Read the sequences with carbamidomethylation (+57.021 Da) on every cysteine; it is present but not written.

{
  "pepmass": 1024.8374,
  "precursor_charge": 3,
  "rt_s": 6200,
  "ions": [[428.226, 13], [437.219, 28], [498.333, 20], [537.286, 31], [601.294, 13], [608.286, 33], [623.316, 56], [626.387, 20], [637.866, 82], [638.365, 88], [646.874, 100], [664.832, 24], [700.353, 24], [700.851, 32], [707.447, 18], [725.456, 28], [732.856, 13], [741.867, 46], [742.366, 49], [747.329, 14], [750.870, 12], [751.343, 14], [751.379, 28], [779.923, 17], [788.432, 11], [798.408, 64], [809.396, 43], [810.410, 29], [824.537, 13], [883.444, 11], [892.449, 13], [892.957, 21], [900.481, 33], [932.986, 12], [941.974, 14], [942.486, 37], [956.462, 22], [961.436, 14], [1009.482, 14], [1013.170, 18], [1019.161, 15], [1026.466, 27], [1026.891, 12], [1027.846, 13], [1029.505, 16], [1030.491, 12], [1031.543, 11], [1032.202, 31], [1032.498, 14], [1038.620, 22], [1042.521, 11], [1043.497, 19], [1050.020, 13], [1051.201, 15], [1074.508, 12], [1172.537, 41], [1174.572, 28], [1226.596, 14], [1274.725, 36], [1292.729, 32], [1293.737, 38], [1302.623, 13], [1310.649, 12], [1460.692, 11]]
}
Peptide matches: {"NSDWKDNLIELATISTVESFWSVFDR": "90%"}
PTMs: none | Molecular formula: C139H206N34O45 | Calculated mass: 3071.4876 Da | Precursor mass error: +0.9 ppm | Bonds covered: 10 of 25 | Observed mass: 3071.490 Da
Marked peaks: 437.219 is y3; 608.286 is b10^2; 623.316 is y5; 664.832 is b11^2; 700.353 is b12^2; 700.851 is b12^2 isotope; 741.867 is b13-H2O^2; 742.366 is b13-NH3^2; 750.870 is b13^2; 798.408 is b14-H2O^2; 809.396 is y6; 892.449 is b16-H2O^2; 892.957 is b16-H2O^2 isotope; 941.974 is b17-H2O^2; 956.462 is y7; 1019.161 is p-NH3^3; 1026.466 is y8-NH3; 1043.497 is y8; 1050.020 is b19-H2O^2; 1172.537 is y9; 1310.649 is b11-H2O

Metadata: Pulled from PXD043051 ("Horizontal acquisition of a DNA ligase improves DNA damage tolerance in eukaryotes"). Sample: Adineta vaga. Experimental condition: material: whole animal soluble protein extract. Peptides were produced with trypsin as the protease. Data acquired on timsTOF Pro.